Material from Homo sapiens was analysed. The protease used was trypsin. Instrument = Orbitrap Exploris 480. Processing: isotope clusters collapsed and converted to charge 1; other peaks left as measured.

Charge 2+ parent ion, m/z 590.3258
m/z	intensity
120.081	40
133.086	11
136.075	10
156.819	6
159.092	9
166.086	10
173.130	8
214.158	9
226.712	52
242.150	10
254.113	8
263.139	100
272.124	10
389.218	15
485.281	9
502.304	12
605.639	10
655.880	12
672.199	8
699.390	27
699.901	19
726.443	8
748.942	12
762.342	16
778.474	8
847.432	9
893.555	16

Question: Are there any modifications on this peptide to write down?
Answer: No modifications to list.

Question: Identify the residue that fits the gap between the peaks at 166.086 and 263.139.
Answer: For a gap of 97.053, the match is proline (P), with residue mass 97.053.

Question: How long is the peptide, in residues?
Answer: Residue count: 10.

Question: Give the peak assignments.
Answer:
120.081  Imm-F
166.086  y1
214.158  a2
242.150  b2
263.139  y2
389.218  b3
485.281  b4-NH3
502.304  b4

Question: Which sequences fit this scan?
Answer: QLFLITNSPF
Posterior probability: 99%

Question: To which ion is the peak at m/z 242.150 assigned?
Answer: It is b2 at m/z 242.150: the first 2 residues (QL), charge 1+.

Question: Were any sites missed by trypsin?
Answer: No site was missed.